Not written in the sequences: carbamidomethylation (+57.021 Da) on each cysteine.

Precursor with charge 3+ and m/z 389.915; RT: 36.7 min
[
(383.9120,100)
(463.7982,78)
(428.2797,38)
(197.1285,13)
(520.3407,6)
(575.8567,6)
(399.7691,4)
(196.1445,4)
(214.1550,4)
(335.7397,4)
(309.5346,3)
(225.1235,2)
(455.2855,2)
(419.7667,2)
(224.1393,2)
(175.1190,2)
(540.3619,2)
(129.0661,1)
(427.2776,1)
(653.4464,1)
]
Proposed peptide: QLAGQLLRLR (99%)
Mods: none; Theoretical neutral mass: 1166.7248 Da; Explained intensity: 92%; Backbone bonds with an ion: 6 of 9; Precursor neutral mass: 1166.723 Da; Order not fixed by the main ion series: L6-L9
Explained peaks: 383.9120 is p-H2O³⁺, 463.7982 is y8²⁺, 428.2797 is y7²⁺, 520.3407 is y9²⁺, 399.7691 is y6²⁺, 214.1550 is a2, 335.7397 is y5²⁺, 309.5346 is y8³⁺, 225.1235 is b2-NH3, 455.2855 is y8-NH3²⁺, 419.7667 is y7-NH3²⁺, 224.1393 is b2-H2O, 175.1190 is y1, 540.3619 is y4-NH3, 129.0661 is internal AG, 427.2776 is y3-NH3, 653.4464 is y5-NH3

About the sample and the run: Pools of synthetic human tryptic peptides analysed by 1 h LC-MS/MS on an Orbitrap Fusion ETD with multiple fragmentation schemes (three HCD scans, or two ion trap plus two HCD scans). Fragmentation by HCD. Sample: chemically synthesised peptides.